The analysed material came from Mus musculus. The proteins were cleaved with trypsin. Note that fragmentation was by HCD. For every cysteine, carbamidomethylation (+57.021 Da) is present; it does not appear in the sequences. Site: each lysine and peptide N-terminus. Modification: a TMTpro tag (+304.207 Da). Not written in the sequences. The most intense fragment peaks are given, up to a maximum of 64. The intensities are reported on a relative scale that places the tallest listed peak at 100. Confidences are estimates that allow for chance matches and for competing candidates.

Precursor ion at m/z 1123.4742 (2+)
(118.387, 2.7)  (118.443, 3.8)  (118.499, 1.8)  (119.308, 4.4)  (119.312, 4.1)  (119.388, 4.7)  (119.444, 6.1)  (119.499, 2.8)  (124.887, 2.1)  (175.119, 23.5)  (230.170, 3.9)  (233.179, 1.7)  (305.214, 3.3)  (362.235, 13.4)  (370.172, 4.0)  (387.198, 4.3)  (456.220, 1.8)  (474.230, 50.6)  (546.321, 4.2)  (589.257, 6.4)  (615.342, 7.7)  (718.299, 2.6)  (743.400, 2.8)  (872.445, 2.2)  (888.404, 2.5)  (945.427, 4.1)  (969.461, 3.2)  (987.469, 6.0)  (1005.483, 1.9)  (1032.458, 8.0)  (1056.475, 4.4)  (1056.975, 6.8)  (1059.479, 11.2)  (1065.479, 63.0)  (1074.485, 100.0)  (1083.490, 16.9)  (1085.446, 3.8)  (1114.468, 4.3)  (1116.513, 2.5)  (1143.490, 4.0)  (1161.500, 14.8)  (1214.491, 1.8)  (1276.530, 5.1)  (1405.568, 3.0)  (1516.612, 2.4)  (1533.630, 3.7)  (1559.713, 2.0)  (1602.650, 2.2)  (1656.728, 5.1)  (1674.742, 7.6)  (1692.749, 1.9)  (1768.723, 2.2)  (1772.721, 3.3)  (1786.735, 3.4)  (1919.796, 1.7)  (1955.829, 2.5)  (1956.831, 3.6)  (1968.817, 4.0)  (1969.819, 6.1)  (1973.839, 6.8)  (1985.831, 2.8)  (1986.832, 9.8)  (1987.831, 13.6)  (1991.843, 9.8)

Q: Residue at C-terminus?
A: Arginine, written R.

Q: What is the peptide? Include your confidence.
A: GPSS(ph)QEDESGGLEDSPDR
How sure: confident

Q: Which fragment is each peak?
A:
precursor-H3PO4^2+ 1074.485
y4 474.230
y1 175.119
y11 1161.500
b1 362.235
y10 1032.458
b4-H3PO4 615.342
b14-H3PO4 1674.742
b17-H3PO4 1973.839
y5 589.257
b7-H3PO4 987.469
y12 1276.530
precursor-H2O^2+ 1114.468
y3 387.198
b3 546.321
y9 945.427
y11-H2O 1143.490
y3-NH3 370.172
b7 1085.446
y14 1533.630
y17-H3PO4 1786.735
b14 1772.721
cleaved tag 305.214
y13 1405.568
b5-H3PO4 743.400
y6 718.299
y8 888.404
b8-H3PO4 1116.513
y14-NH3 1516.612
b6-H3PO4 872.445
y15-H3PO4 1602.650
b13-H3PO4 1559.713
b8 1214.491
y4-H2O 456.220

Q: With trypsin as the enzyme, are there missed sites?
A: There are none.

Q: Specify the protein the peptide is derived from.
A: Band 4.1-like protein 1 (Epb41l1, Q9Z2H5), residues 663 to 680.